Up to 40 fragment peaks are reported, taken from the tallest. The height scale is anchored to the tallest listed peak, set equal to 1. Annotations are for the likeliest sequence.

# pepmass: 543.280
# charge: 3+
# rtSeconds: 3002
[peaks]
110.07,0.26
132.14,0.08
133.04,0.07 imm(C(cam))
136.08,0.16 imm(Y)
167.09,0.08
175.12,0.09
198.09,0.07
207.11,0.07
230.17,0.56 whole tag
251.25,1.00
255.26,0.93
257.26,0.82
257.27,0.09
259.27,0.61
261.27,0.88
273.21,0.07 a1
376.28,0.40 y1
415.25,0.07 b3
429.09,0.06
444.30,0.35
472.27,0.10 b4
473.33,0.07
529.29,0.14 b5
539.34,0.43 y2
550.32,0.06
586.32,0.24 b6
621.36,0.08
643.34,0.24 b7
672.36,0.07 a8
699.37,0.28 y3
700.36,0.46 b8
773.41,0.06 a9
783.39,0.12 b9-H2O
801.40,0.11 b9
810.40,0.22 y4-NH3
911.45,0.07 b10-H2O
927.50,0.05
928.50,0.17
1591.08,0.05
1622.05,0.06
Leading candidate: (tmt)-AGGGGGGGTQC(cam)YK(tmt)
How sure: near certain
Modified residues: a TMT 6/10/11-plex tag on the N-terminus, carbamidomethylation on C11 and a TMT 6/10/11-plex tag on K13 | Share of listed intensity explained: 40% | Species: Mytilus galloprovincialis | Measured neutral mass: 1626.818 Da | Residues the ladder does not order: A1-G3

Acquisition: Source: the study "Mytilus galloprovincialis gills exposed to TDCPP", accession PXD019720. Sample origin: Mytilus galloprovincialis. Experimental condition: run type: fraction series; material: gills; mixed conditions: control, solvent control (acetone) and TDCPP 10 µg/L at 7 and 28 days; extract: high pH reversed-phase peptide fraction; fraction: fraction 4. Digestion of the proteins employed trypsin. The instrument was LTQ Orbitrap Elite.